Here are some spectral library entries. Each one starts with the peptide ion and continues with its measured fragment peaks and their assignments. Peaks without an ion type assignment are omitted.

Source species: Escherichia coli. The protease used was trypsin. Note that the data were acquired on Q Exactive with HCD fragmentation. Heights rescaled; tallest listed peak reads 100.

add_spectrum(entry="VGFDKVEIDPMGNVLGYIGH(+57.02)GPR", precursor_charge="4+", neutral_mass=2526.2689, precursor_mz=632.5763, msms=[(175.119, 15, "y1"), (201.104, 25, "PM-CO internal"), (201.122, 19, "VE-CO internal"), (229.098, 14, "PM internal"), (229.117, 19, "VE internal"), (244.127, 14, "DK internal"), (271.140, 26, "GNV internal"), (272.171, 9, "y2"), (286.119, 13, "PMG internal"), (303.112, 16, "MGN internal"), (329.193, 41, "y3"), (334.175, 10, "LGY internal"), (391.194, 17, "a4"), (400.166, 25, "PMGN internal"), (419.191, 10, "b4"), (428.722, 11, "y7²⁺"), (457.235, 22, "y8²⁺"), (499.230, 16, "PMGNV internal"), (513.777, 26, "y9²⁺"), (523.273, 42, "y4"), (529.275, 12, "b5-H2O"), (547.286, 22, "b5"), (580.295, 55, "y5"), (646.358, 14, "b6"), (648.844, 14, "y12²⁺"), (649.344, 15, "y12²⁺ 13C"), (693.378, 33, "y6"), (714.366, 9, "y13²⁺"), (762.890, 17, "y14²⁺"), (775.396, 25, "b7"), (856.441, 74, "y7"), (913.462, 100, "y8"), (941.468, 12, "y17²⁺"), (1003.509, 23, "b9"), (1026.547, 61, "y9"), (1125.613, 12, "y10"), (1239.658, 12, "y11"), (1296.673, 12, "y12")])
Reliability: 0.90

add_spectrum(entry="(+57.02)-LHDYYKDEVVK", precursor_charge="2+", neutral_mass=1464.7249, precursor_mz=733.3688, msms=[(110.071, 68, "H immonium"), (129.102, 47, "y1-H2O"), (130.086, 32, "y1-NH3"), (136.075, 8, "Y immonium"), (143.118, 100, "a1"), (147.113, 45, "y1"), (228.170, 7, "y2-H2O"), (244.128, 6, "KD internal"), (245.076, 12, "DE internal"), (246.181, 36, "y2"), (253.093, 40, "HD internal"), (280.176, 20, "a2"), (308.171, 35, "b2"), (344.144, 11, "DEV internal"), (345.249, 8, "y3"), (416.155, 9, "HDY internal"), (423.198, 38, "b3"), (472.240, 12, "KDEV internal"), (474.291, 14, "y4"), (496.726, 7, "b7²⁺"), (558.266, 7, "a4"), (571.313, 8, "y5-H2O"), (579.217, 6, "HDYY internal"), (586.261, 18, "b4"), (589.319, 13, "y5"), (639.309, 5, "y10-H2O²⁺"), (648.315, 48, "y10²⁺"), (717.413, 10, "y6"), (721.326, 6, "a5"), (749.324, 16, "b5"), (880.479, 12, "y7"), (992.446, 6, "b7"), (1043.540, 25, "y8"), (1121.494, 10, "b8"), (1158.566, 38, "y9"), (1220.562, 7, "b9"), (1295.624, 8, "y10")])
Reliability: 0.90